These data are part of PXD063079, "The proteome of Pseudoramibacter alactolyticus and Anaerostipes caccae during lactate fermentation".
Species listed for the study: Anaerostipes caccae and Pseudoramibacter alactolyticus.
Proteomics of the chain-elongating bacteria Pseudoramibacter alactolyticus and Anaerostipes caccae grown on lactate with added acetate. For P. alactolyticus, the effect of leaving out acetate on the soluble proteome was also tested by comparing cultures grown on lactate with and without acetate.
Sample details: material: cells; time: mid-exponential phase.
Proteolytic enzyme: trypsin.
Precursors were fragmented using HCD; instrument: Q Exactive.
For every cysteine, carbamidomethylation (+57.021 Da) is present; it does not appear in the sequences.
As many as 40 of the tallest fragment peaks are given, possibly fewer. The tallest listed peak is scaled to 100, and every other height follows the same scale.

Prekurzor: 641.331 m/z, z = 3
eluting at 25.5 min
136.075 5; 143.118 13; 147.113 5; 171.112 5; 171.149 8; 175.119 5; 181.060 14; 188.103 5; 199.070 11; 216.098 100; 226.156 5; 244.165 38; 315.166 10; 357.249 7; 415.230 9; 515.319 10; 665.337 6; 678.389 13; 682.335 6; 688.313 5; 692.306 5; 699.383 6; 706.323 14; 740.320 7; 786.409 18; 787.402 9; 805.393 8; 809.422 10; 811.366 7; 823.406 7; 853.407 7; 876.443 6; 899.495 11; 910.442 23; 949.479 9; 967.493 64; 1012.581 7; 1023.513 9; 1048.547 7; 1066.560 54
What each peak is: 147.113 y1; 244.165 y2; 415.230 y4; 699.383 y7; 786.409 y8; 899.495 y9; 1012.581 y10; 876.443 y17(2+); 171.112 b2; 811.366 b8; 910.442 b9; 1023.513 b10; 226.156 y2-H2O; 143.118 a2
Interpretation: AVTTDGHEVILSGNIGNPK (strong)
Formula: C82H136N24O29 | Backbone bonds with an ion: 9 of 18 | Protein: Phosphoenolpyruvate-protein phosphotransferase (ptsP, E6MJ15) | Species: Pseudoramibacter alactolyticus | Observed mass: 1920.971 Da